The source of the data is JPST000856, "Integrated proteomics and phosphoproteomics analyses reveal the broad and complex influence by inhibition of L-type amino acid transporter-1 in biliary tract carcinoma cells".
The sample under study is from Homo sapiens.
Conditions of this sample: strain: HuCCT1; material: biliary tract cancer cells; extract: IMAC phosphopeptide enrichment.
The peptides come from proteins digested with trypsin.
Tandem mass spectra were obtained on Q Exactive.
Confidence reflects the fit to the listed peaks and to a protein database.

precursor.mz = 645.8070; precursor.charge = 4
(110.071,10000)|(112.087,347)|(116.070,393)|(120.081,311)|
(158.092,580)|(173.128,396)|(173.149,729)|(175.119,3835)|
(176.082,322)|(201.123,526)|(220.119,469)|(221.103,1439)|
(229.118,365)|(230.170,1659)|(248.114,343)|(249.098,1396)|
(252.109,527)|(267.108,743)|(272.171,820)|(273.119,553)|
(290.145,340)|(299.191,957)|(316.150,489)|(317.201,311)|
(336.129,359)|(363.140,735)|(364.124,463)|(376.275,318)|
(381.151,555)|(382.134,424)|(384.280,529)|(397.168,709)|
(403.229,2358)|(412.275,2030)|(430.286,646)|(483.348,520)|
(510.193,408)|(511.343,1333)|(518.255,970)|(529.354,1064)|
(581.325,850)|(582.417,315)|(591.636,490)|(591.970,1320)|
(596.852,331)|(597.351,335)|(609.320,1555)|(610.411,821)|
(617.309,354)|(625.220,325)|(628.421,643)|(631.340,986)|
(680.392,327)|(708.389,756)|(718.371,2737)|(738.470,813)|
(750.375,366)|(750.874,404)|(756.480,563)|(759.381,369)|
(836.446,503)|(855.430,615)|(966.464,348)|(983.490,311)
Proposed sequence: (+229.16)-S(+79.97)LVVQHNEHEDQHSLDLDR
Confidence in the match: 99%
Share of listed intensity explained: 75%; Bonds covered: 12 of 18
Ion assignments: imm H 110.071, imm R-NH3 112.087, y1-NH3 158.092, internal-SL-CO 173.128, y1 175.119, internal-SL 201.123, internal-LD 229.118, cleaved tag 230.170, internal-EH-H2O 249.098, internal-HN 252.109, internal-EH 267.108, y2-NH3 273.119, y2 290.145, internal-SLD 316.150, internal-HNE-H2O 363.140, internal-HED-H2O 364.124, internal-HNE 381.151, internal-HED 382.134, b1 397.168, y3 403.229, b2-H3PO4 412.275, internal-NEHE 510.193, b3-H3PO4 511.343, y4 518.255, a3 581.325, b3 609.320, b4-H3PO4 610.411, y5 631.340, a4 680.392, b4 708.389, y6 718.371, b5-H3PO4 738.470, b11-H3PO4++ 750.375, b11-H3PO4++ isotope 750.874, b5 836.446, y7 855.430, y8-NH3 966.464, y8 983.490